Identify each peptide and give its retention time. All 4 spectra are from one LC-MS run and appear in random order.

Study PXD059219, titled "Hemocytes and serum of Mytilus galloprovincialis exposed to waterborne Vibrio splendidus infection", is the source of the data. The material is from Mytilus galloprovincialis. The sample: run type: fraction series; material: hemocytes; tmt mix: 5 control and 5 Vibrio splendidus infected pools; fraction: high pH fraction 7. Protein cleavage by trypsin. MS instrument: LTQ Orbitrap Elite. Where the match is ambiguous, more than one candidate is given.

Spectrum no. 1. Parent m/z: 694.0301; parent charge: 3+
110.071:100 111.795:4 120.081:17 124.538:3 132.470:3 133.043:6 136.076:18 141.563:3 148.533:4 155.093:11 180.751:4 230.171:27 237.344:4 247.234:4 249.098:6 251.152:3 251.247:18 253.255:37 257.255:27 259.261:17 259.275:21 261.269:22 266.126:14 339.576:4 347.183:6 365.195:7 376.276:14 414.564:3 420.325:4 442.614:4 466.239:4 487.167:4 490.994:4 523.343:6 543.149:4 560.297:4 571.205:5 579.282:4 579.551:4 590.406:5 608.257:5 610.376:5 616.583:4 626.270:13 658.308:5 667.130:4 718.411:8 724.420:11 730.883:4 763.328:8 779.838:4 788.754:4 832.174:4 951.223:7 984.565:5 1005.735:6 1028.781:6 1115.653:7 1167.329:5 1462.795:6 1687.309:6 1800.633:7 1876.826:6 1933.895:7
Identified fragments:
ion	m/z
immonium H	110.071
immonium F	120.081
immonium C(cam)	133.043
immonium Y	136.076
whole tag	230.171
b2-NH3	249.098
b2	266.126
b3-H2O	347.183
b3	365.195
y1	376.276
b4	466.239
y2	523.343
b5-H2O	608.257
y3	610.376
b5	626.270
y4	724.420
b6	763.328
y6	984.565
Suggested sequence: HQVTC(+57.02)HLGYFLNSFK(+229.16) (very high)
Eluted at 110.6 min

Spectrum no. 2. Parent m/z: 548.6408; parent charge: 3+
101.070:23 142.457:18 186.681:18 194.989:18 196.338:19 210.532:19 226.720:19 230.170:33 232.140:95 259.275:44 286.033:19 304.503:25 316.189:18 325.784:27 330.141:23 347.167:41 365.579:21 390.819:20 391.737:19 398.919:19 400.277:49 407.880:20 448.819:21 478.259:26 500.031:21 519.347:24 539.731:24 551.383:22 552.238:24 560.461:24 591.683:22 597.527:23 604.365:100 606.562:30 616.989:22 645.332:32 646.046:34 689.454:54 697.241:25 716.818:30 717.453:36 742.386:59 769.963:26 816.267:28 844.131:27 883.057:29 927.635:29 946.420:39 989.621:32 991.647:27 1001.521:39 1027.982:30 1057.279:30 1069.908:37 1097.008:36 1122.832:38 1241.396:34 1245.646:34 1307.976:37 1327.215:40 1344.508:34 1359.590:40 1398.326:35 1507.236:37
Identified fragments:
ion	m/z
immonium Q	101.070
whole tag	230.170
y2	232.140
y3-NH3	330.141
y3	347.167
b2	400.277
a3	519.347
b4	604.365
y6	645.332
a5	689.454
b5	717.453
y7	742.386
Suggested sequence: (+229.16)-LGFGLGQPQGIN(+0.98)GR (very high)
Eluted at 132.5 min

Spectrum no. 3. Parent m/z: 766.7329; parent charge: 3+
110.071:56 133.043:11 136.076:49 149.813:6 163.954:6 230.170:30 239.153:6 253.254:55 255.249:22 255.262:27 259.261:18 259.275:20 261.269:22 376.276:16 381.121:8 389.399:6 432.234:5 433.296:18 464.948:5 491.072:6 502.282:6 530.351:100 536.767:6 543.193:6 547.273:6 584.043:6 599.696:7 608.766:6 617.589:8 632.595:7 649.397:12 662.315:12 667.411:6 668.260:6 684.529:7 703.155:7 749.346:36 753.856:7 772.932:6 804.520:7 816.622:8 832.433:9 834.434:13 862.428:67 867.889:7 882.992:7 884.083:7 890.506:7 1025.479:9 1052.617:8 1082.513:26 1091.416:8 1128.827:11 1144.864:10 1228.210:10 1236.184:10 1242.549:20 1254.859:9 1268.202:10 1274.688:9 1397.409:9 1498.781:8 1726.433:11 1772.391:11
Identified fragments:
ion	m/z
immonium H	110.071
immonium C(cam)	133.043
immonium Y	136.076
whole tag	230.170
y1	376.276
YGC(+57.02) internal	381.121
y2	433.296
b4	502.282
y3	530.351
y4-H2O	649.397
b5	662.315
y4	667.411
b6	749.346
a7	834.434
b7	862.428
b9	1082.513
b10	1242.549
Suggested sequence: (+229.16)-GSAGC(+57.02)SLYGC(+57.02)YLLHPGK(+229.16) (very high)
Eluted at 116.0 min

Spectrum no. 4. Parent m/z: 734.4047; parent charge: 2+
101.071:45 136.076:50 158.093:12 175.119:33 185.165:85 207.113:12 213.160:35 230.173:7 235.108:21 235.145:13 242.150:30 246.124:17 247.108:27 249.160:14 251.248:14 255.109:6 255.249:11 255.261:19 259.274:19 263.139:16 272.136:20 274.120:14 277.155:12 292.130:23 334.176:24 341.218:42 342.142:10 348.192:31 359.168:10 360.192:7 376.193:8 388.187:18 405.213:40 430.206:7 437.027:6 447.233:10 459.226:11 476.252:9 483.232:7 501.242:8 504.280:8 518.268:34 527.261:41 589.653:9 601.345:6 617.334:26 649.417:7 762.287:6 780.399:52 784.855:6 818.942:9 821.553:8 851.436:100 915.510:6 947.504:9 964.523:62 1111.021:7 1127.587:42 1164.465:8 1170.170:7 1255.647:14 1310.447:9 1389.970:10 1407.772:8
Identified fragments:
ion	m/z
immonium Q	101.071
immonium Y	136.076
y1-NH3	158.093
y1	175.119
a2	185.165
AY-CO internal	207.113
b2	213.160
AY internal	235.108
YV-CO internal	235.145
IQ internal	242.150
YL-CO internal	249.160
YV internal	263.139
y2-NH3	272.136
YL internal	277.155
QY internal	292.130
AYV internal	334.176
b3	341.218
YLA internal	348.192
y3-NH3	359.168
y3	376.193
IQY internal	405.213
y4-NH3	430.206
y4	447.233
QYLA internal	476.252
y5-NH3	501.242
b4	504.280
y5	518.268
y6	617.334
y7	780.399
y8	851.436
y9-NH3	947.504
y9	964.523
y10	1127.587
y11	1255.647
Suggested sequence: VIQYLAYVAASNR (very high)
Eluted at 116.8 min